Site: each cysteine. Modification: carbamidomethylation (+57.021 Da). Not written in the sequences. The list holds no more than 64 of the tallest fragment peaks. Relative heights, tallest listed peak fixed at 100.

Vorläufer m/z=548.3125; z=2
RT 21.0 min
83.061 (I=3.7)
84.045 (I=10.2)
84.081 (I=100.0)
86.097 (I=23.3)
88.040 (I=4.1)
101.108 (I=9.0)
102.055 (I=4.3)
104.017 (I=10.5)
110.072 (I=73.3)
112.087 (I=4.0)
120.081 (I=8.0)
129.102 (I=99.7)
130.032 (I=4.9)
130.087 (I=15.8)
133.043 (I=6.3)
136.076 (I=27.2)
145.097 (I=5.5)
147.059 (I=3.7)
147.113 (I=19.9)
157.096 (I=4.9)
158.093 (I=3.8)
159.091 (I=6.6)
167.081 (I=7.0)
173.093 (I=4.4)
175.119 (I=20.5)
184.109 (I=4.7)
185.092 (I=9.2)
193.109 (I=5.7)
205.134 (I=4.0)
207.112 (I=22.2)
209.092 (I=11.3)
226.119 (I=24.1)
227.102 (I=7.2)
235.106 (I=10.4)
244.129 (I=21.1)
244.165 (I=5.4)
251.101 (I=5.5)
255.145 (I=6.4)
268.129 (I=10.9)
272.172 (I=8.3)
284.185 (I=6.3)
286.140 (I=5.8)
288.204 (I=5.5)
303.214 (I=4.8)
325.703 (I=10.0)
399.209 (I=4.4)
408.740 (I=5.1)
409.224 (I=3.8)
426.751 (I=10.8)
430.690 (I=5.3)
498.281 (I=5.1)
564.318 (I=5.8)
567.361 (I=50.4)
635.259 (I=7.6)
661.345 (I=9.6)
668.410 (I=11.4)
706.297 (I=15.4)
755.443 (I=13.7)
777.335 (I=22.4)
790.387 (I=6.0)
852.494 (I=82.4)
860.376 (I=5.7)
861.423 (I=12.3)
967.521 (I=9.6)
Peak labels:
  175.119 y1 +R
  272.172 y2 +P
  567.361 y5 +PVV
  284.185 y5 2+
  668.410 y6 +T
  755.443 y7 +S
  852.494 y8 +P
  426.751 y8 2+
  967.521 y9 +D
  244.129 b2 +KD
  158.093 y1-NH3
  255.145 y2-NH3
  325.703 y6-H2O 2+
  226.119 b2-H2O
  227.102 b2-NH3
  101.108 a1
  268.129 int PST-H2O
  286.140 int PST
  84.081 immonium K-NH3
  88.040 immonium D
  112.087 immonium R-NH3
First choice: KDPSTPVVPR
Confidence in the match: high
Formula: C48H82N14O15
Calculated mass: 1094.6084 Da
Mass error: +1.9 ppm
Share of listed intensity explained: 44%
Cleavages seen: 7 of 9
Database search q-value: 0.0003
Observed mass: 1094.610 Da
Further peaks fit a co-eluting peptide: AYAEYVHSR (2+, m/z 548.26): b2 235.106, y3 399.209, y4 498.281, y5 661.345, y6 790.387, y7 861.423

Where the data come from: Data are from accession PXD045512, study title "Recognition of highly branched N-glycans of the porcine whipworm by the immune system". The sample analysed here came from Trichuris suis. Protein cleavage by trypsin. Tandem mass spectra were obtained on Q Exactive.